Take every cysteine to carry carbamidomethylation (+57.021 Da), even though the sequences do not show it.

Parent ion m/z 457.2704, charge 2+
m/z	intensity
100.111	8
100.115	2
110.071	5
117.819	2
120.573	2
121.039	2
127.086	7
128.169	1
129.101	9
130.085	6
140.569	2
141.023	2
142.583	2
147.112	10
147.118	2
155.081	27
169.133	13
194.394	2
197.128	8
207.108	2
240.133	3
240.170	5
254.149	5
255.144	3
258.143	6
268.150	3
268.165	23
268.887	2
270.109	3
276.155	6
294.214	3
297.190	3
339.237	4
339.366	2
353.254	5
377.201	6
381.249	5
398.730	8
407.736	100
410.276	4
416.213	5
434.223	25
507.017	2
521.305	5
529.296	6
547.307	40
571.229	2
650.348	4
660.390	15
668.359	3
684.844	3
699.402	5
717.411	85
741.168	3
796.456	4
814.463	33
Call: VPGILGTEK 0.99
Modified residues: none
Elemental formula: C41H72N10O13
Share of listed intensity explained: 83%
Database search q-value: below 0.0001
Species: Flavobacterium johnsoniae
Fragment assignments:
147.112  y1
276.155  y2
377.201  y3
434.223  y4
547.307  y5
660.390  y6
717.411  y7
814.463  y8
407.736  y8++
197.128  b2
254.149  b3
129.101  y1-H2O
130.085  y1-NH3
258.143  y2-H2O
416.213  y4-H2O
529.296  y5-H2O
699.402  y7-H2O
796.456  y8-H2O
398.730  y8-H2O++
169.133  a2
127.086  PG-CO internal
155.081  PG internal
268.165  PGI internal
381.249  PGIL internal

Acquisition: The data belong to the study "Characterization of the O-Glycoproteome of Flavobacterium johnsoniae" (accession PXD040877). The biological material was derived from Flavobacterium johnsoniae UW101. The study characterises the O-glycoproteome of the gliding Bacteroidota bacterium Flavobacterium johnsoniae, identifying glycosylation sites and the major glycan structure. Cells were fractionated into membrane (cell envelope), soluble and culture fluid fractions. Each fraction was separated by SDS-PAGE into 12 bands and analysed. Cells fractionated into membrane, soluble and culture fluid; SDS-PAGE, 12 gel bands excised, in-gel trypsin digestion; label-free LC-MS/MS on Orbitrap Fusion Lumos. Sample details: strain: UW101; extract: SDS-PAGE gel bands, trypsin digest. The peptides result from digestion with trypsin. Spectra were acquired on Orbitrap Fusion Lumos.